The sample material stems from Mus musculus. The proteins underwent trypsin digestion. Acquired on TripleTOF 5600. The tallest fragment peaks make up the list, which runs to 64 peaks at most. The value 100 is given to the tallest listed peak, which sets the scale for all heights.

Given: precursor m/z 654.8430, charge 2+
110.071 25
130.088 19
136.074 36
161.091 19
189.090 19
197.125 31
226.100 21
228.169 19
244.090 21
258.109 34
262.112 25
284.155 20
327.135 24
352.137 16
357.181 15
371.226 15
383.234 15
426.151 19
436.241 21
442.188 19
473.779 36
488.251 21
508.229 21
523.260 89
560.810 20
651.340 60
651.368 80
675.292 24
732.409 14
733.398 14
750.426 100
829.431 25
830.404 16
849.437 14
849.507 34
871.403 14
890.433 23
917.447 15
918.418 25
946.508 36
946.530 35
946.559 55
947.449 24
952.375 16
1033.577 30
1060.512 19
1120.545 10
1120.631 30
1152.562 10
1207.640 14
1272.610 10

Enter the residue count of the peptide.
The peptide is 12 residues long.

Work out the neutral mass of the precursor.
Result 1307.671 Da; calc: (m/z − 1.00728) × 2.

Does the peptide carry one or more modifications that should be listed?
No, none.

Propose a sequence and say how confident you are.
TSSSPVVKSFNR
P(correct): 0.99
Other candidates: nothing close

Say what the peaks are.
161.09 a2, 189.09 b2, 258.11 b3-H2O, 442.19 b5-H2O, 473.78 y8++, 523.26 y4, 560.81 y10++, 651.37 y5, 732.41 y6-H2O, 733.40 y6-NH3, 750.43 y6, 849.51 y7, 946.56 y8, 1033.58 y9, 1120.63 y10, 1207.64 y11

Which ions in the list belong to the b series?
b2.

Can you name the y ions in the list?
y4, y5, y6, y7, y8, y9, y10 and y11.

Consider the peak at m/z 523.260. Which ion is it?
The annotation at m/z 523.260 is y4, which stands for the last 4 residues (SFNR), charge 1+.